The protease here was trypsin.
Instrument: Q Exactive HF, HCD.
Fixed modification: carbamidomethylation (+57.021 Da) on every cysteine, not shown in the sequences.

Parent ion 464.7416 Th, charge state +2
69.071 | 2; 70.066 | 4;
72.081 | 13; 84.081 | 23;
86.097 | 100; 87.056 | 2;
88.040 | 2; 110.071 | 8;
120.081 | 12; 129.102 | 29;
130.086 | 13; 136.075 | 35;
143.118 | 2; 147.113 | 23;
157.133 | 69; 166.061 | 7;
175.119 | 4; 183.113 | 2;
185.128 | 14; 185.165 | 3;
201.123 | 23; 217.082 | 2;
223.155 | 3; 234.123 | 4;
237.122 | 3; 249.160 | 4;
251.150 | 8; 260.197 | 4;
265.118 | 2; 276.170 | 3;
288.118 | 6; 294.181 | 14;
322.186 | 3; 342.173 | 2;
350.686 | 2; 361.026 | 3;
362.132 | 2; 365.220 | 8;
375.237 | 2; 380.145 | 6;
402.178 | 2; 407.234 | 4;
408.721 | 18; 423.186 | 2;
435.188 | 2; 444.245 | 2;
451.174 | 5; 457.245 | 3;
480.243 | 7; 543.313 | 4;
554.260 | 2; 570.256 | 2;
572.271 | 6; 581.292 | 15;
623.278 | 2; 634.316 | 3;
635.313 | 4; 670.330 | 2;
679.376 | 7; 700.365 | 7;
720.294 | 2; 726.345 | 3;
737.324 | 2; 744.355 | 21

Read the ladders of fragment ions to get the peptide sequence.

The precursor appears at m/z 464.7416 with charge 2+; its neutral mass is 927.469 Da.

Starting from water plus a proton (19.018), the y series reads from the C-terminus:
y1 147.113: +128.095 = K
y2 294.181: +147.068 = F
y3 365.220: +71.039 = A
y4 480.243: +115.023 = D
y5 581.292: +101.049 = T
y6 744.355: +163.063 = Y
From the last y ion to the intact peptide (MH+): 184.12 = a gap that could be A + L/I

Sequence with mass gaps: [184.12 Da]YTDAFK.

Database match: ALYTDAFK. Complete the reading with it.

- AL: calculated 184.121, observed 184.12
Whole peptide: calculated 927.470 Da, measured 927.469.

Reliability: confident
Peaks accounted for:
86.097	immonium L/I
157.133	a2
136.075	immonium Y
129.102	y1-H2O
147.113	y1
84.081	immonium K-NH3
744.355	y6
581.292	y5
185.128	b2
294.181	y2
130.086	y1-NH3
120.081	immonium F
365.220	y3
480.243	y4
380.145	int(YTD)
288.118	int(TDA)
237.122	int(YT-CO)
726.345	y6-H2O
276.170	y2-H2O
265.118	int(YT)
362.132	int(YTD-H2O)
217.082	int(TD)
435.188	int(TDAF)
88.040	immonium D
Another precursor seems to contribute: KTVDVLNGDEFR/3 at m/z 464.91, with y1 175.119, y2 322.186, b4 444.245, b5 543.313, y5 623.278, y6 737.324